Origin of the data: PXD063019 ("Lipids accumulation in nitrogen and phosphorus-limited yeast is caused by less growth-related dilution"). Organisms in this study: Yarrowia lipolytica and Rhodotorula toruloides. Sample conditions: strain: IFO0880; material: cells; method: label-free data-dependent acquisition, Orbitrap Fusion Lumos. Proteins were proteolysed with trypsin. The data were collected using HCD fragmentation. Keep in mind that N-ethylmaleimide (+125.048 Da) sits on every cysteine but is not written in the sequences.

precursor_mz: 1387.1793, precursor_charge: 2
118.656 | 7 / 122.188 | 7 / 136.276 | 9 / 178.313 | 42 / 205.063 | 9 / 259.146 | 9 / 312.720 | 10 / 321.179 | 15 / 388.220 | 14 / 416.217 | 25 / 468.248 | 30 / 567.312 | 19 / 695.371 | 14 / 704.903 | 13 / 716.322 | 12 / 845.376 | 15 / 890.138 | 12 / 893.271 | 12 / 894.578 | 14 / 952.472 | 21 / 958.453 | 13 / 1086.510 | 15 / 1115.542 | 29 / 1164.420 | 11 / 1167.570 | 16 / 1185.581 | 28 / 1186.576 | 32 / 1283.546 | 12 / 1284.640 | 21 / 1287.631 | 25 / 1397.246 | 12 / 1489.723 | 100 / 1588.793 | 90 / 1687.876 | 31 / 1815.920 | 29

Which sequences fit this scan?
#1 TTNVQGDEIQVVTTTAYEQQVFSSK | 99%

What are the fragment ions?
y3 = 321.179, a4 = 388.220, b4 = 416.217, y4 = 468.248, y5 = 567.312, y6 = 695.371, b7 = 716.322, b8 = 845.376, y8 = 952.472, b9 = 958.453, b10 = 1086.510, y9 = 1115.542, b11-18 = 1167.570, b11 = 1185.581, y10 = 1186.576, b12 = 1284.640, y11 = 1287.631, y13 = 1489.723, y14 = 1588.793, y15 = 1687.876, y16 = 1815.920

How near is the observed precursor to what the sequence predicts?
m/z (calc) = 1387.1800; error = -0.5 ppm.

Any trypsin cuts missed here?
No missed cleavages.